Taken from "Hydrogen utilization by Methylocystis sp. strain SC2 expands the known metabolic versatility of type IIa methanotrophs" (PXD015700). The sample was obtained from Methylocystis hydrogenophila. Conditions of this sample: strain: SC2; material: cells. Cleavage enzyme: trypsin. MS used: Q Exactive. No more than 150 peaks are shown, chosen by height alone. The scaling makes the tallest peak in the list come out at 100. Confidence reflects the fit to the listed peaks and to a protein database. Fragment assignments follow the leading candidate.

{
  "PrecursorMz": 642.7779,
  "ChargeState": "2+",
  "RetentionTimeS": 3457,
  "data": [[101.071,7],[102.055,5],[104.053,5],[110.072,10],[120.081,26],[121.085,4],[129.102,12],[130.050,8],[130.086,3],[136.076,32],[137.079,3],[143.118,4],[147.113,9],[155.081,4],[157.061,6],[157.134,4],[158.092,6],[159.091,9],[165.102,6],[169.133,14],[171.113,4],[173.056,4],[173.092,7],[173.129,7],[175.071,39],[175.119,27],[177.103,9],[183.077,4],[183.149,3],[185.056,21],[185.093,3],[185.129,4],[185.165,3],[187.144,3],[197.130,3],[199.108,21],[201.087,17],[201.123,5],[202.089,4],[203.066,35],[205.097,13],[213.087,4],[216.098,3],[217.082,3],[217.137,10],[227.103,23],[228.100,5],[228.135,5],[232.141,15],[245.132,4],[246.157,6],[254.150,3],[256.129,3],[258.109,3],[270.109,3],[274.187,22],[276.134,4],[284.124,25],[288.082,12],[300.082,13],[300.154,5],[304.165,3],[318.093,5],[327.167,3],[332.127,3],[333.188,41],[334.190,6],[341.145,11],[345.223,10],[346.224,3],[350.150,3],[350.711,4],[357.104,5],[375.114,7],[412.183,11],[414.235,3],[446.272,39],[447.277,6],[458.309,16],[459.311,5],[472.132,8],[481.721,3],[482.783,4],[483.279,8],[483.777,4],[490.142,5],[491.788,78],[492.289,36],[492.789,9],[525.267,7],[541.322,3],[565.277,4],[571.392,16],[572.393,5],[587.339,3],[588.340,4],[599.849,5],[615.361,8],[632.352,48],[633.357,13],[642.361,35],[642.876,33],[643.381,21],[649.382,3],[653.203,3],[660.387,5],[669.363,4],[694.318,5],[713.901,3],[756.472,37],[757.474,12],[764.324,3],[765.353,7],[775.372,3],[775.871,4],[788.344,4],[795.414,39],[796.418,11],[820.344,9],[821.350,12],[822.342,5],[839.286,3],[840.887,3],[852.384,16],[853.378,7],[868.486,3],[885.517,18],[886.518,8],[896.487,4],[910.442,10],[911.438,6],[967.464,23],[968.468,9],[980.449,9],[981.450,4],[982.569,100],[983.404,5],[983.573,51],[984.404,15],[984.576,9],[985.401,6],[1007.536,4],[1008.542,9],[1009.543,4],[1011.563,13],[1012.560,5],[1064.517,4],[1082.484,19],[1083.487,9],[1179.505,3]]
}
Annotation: 175.119 -> y1 +R, 232.141 -> y2 +G, 333.188 -> y3 +T, 446.272 -> y4 +I, 632.352 -> y5 +W, 795.414 -> y6 +Y, 910.442 -> y7 +D, 967.464 -> y8 +G, 1082.484 -> y9 +D, 203.066 -> b2 +DS, 318.093 -> b3 +D, 375.114 -> b4 +G, 490.142 -> b5 +D, 653.203 -> b6 +Y, 839.286 -> b7 +W, 158.092 -> y1-NH3, 185.056 -> b2-H2O, 300.082 -> b3-H2O, 357.104 -> b4-H2O, 472.132 -> b5-H2O, 175.071 -> a2, 288.082 -> internal DGD, 136.076 -> imm Y, 159.091 -> imm W, 137.079 -> imm Y+i, 334.190 -> y3+i, 447.277 -> y4+i, 633.357 -> y5+i, 796.418 -> y6+i, 911.438 -> y7+i, 968.468 -> y8+i, 1083.487 -> y9+i
Top candidate: DSDGDYWITGR
Reliability: firm, 99%
Modifications: none; Elemental formula: C55H77N15O21; Precursor mass error: -0.5 ppm; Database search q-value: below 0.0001; Observed mass: 1283.541 Da; Order taken from the database: D1-S2